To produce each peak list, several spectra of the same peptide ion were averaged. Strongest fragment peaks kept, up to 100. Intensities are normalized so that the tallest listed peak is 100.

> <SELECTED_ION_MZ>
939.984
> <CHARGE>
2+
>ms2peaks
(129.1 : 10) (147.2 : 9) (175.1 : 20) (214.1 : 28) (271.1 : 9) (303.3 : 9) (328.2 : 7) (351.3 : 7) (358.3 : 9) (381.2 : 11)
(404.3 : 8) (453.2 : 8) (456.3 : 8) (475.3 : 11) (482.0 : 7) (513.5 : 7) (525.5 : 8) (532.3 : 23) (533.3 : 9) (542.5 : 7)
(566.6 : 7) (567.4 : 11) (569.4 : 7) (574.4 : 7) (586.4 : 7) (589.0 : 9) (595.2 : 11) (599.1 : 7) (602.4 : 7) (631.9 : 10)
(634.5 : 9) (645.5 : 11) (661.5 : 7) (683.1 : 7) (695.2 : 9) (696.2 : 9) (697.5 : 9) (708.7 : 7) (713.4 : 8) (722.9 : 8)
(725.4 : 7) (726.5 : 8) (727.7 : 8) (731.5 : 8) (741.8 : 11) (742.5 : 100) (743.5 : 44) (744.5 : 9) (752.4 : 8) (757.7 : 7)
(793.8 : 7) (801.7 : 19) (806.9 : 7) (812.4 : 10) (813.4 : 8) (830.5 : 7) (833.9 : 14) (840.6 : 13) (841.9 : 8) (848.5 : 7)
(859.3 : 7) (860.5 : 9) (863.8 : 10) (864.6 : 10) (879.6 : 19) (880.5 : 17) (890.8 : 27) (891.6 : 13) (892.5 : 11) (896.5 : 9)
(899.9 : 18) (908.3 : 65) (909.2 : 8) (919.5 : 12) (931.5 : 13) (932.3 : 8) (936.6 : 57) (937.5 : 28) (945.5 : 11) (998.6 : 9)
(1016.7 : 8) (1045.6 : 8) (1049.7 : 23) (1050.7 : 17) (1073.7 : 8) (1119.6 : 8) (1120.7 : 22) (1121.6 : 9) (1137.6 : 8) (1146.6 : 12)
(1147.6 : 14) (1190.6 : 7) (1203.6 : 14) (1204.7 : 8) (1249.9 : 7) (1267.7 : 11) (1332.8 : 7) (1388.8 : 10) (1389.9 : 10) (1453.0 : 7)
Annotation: 175.1: y1, 214.1: b2, 303.3: y3, 404.3: y4, 456.3: a5, 475.3: y5, 525.5: y11^2+, 532.3: y6, 533.3: y6 isotope, 569.4: b12^2+, 634.5: y13^2+, 645.5: y7, 725.4: y8-NH3, 731.5: a8, 742.5: y8, 743.5: y8 isotope, 812.4: b9-H2O, 830.5: b9, 879.6: y9, 890.8: y19^2+, 936.6: y10, 937.5: y10 isotope, 1049.7: y11, 1050.7: y11 isotope, 1119.6: b12-H2O, 1120.7: y12, 1121.6: y12 isotope, 1137.6: b12, 1267.7: y13
Top candidate: VNVNGGAM[Oxidation]ALGHPLGATGAR [99%]
Mods: oxidation on M8
Share of listed intensity explained: 44%
Bonds covered: 14 of 19
Order not fixed by the main ion series: V3-A7, G18-A19

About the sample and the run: Source organism: Zea mays. The spectra were recorded with HCD fragmentation. Fragment masses are of low resolution, good to about 0.5 m/z.